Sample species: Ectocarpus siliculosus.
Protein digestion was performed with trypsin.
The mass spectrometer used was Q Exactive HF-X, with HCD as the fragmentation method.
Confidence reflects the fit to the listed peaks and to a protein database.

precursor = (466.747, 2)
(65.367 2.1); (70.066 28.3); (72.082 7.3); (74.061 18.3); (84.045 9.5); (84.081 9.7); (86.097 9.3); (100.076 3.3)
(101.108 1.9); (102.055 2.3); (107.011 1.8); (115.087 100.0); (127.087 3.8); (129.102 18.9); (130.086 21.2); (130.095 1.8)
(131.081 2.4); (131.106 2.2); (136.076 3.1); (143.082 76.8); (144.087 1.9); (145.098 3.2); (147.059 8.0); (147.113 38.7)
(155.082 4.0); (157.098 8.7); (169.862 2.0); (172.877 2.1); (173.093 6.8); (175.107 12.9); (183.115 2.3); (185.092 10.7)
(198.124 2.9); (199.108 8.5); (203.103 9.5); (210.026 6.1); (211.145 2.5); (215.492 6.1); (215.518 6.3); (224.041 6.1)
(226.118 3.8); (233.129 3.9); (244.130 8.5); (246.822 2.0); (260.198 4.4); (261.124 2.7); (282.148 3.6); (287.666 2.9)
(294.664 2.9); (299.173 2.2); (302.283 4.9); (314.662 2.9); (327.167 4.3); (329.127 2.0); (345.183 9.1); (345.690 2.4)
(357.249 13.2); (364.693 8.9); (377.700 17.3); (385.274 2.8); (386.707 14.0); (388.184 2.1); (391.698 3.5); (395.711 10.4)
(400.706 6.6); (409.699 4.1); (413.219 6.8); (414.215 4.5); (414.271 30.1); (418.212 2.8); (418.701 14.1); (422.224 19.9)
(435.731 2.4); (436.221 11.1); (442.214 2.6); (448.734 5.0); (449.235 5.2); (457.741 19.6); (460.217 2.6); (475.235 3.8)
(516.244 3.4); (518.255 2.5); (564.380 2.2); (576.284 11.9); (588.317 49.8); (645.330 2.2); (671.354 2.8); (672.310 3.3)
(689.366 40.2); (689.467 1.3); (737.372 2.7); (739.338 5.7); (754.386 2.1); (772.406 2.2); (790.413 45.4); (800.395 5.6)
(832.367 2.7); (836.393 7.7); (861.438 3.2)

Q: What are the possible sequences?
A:
#1 AATTC(pam)GPLK - strong

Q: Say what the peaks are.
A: y1 (147.113), y2 (260.198), y3 (357.249), y4 (414.271), y5 (588.317), y5++ (294.664), y6 (689.366), y7 (790.413), y7++ (395.711), b2 (143.082), b3 (244.130), y1-H2O (129.102), y1-NH3 (130.086), y6-H2O (671.354), y7-H2O (772.406), y7-H2O++ (386.707), y8-H2O++ (422.224), b3-H2O (226.118), b4-H2O (327.167), a2 (115.087), precursor-H2O++ (457.741), int. GP-CO (127.087), int. AT-CO (145.098), int. GP (155.082), int. AT (173.093), int. TT-CO (175.107), int. TT-H2O (185.092), int. TT (203.103), int. PL (211.145), int. C(pam)GP (329.127), int. C(pam)GPL (442.214), imm(P) (70.066), imm(T) (74.061), imm(K-NH3) (84.081), imm(L/I) (86.097), imm(K) (101.108), b2 isotope (144.087)

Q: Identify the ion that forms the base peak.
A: Ion: a2. m/z: 115.087. Corresponds to the first 2 residues (AA), charge 1+, minus CO.